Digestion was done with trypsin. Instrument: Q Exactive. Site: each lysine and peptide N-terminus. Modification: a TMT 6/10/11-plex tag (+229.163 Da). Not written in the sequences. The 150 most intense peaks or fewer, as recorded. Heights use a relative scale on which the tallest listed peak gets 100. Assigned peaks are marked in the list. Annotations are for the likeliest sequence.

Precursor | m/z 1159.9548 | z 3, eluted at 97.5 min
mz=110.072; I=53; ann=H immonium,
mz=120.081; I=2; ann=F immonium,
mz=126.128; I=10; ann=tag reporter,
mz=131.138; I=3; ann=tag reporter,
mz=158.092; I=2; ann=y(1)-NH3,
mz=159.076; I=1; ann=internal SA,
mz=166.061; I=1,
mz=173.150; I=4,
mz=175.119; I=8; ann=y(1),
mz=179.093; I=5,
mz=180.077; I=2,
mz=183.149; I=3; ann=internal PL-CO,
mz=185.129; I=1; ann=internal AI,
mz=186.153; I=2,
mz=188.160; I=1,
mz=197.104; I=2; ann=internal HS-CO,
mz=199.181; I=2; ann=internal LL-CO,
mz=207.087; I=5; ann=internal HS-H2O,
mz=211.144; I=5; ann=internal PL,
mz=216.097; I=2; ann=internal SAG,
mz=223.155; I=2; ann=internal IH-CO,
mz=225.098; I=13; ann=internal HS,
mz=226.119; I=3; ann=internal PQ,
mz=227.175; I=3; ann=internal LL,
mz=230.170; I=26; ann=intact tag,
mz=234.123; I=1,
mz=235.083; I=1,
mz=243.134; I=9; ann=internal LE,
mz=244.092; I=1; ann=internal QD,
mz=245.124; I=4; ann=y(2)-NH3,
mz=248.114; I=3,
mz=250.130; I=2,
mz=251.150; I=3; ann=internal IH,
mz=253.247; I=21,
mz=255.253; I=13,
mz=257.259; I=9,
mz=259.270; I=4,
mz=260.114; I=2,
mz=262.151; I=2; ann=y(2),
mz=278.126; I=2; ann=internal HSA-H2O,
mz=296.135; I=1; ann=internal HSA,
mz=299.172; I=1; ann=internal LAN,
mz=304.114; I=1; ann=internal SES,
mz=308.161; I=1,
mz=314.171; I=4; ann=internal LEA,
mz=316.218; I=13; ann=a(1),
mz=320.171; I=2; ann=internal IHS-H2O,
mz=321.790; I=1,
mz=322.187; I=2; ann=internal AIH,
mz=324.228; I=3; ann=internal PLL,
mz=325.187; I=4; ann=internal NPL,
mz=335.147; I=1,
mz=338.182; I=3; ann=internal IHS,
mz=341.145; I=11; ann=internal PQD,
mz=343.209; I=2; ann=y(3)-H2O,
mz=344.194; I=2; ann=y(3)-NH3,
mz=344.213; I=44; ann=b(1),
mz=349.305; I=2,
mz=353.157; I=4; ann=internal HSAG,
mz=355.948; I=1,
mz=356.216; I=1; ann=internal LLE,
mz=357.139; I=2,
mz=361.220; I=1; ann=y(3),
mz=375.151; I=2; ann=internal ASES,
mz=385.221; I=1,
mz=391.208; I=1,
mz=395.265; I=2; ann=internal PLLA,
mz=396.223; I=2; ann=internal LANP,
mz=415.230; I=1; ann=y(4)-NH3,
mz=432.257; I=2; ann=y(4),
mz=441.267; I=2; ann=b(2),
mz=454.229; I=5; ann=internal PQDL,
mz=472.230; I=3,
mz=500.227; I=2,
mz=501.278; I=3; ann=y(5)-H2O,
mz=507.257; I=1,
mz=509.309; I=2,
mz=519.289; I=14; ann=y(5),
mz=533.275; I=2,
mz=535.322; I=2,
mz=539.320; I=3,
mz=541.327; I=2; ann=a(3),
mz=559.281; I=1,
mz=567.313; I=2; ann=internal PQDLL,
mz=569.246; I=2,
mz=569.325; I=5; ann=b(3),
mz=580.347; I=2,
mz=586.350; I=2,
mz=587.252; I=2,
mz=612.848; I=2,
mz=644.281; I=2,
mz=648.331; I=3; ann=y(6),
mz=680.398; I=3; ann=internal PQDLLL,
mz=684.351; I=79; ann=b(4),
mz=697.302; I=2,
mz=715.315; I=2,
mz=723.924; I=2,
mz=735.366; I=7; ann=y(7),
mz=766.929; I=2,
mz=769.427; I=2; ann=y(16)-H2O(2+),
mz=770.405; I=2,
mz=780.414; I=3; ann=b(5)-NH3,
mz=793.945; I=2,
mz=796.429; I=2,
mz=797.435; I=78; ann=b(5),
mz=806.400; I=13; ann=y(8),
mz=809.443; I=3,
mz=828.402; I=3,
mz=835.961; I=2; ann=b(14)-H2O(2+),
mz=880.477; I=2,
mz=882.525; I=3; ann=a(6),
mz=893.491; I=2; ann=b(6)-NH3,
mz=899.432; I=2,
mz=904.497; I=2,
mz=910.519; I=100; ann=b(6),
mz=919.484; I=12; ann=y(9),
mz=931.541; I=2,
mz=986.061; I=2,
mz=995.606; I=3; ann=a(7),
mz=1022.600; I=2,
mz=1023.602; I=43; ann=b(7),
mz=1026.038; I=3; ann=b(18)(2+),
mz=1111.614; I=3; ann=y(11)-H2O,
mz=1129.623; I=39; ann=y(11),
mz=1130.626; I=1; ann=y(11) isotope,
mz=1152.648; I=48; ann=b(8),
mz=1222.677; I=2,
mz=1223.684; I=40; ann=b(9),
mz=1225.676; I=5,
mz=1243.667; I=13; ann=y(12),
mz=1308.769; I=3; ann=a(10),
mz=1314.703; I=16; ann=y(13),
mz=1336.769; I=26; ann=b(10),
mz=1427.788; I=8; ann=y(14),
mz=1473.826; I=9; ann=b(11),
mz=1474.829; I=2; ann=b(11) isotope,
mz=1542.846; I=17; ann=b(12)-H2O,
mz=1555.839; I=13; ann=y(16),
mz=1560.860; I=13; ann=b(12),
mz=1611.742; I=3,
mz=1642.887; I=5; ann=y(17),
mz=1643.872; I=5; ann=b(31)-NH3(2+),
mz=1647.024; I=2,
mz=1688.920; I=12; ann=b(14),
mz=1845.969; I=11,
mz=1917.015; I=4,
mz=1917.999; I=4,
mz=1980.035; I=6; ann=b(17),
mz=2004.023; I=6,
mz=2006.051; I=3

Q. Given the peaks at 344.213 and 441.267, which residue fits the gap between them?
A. Subtraction gives 97.054, which matches the residue mass of proline (P) (97.053).

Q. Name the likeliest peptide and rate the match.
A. NPQDLLLEAIHSAGFSGALANPLLASESAVSR (confidence 0.99)

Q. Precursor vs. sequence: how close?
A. Compared with the calculated m/z (1159.9562), the error amounts to -1.2 ppm.

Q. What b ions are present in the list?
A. b1, b2, b3, b4, b5, b6, b7, b8, b9, b10, b11, b12, b14, b17 and b18.

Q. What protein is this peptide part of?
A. Complex III subunit II (KIW84_070535, A0A9D4VI25, Pisum sativum), residues 209 to 240.